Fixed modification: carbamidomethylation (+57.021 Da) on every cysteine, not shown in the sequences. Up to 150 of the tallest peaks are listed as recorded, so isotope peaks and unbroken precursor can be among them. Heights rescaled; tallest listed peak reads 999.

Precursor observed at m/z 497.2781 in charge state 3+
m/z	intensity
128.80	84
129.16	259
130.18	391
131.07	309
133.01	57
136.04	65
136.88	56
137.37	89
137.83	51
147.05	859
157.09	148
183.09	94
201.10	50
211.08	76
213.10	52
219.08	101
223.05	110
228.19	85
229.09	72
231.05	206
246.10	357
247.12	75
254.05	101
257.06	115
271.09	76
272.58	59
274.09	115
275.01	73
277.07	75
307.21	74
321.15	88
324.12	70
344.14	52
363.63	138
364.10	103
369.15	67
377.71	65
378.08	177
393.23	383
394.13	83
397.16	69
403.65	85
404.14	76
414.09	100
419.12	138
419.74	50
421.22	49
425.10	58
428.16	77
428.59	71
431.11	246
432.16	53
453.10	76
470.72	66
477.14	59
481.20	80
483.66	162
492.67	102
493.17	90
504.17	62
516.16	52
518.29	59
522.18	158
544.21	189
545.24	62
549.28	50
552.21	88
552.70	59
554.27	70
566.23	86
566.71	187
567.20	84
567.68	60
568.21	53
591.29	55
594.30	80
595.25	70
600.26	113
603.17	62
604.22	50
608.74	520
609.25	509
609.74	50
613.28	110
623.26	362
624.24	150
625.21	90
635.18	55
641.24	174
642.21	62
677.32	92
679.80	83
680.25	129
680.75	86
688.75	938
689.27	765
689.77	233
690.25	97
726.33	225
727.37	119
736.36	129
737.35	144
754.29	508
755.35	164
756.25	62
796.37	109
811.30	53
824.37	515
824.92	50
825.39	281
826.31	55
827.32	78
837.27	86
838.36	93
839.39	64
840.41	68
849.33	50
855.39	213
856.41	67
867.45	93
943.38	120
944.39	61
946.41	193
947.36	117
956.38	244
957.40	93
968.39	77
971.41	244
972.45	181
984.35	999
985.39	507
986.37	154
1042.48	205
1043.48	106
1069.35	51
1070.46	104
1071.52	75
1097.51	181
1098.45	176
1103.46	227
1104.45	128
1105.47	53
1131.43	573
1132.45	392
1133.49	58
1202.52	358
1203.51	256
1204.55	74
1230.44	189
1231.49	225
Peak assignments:
mz,ion
147.05,y1
246.10,y2
272.58,b4 2+
274.09,b2
321.15,b5 2+
377.71,b6 2+
393.23,y3
394.13,y3 13C
504.17,y4-H2O
522.18,y4
544.21,b4
545.24,b4 13C
549.28,b9 2+
608.74,y10 2+
613.28,a5
623.26,y5
641.24,b5
642.21,b5 13C
688.75,y11 2+
736.36,y6
754.29,b6
755.35,b6 13C
867.45,b7
946.41,y8
947.36,y8 13C
968.39,b8
1097.51,b9
Leading candidate: LCNRPLLTEFVK
Estimated confidence: 0.99
Modified residues: only the fixed ones
Molecular formula: C67H112N18O18S
Calculated monoisotopic mass: 1488.8123 Da
Mass error: +0.1 ppm
Cleavages seen: 10 of 11
Organism: Trichodesmium erythraeum
Residues the ladder does not order: N3-R4

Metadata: This one is from Trichodesmium erythraeum IMS101. Sample conditions: strain: IMS101. Protease for the digest: trypsin. Note that the instrument was Orbitrap Fusion. Fragment masses are of low resolution, good to about 0.5 m/z.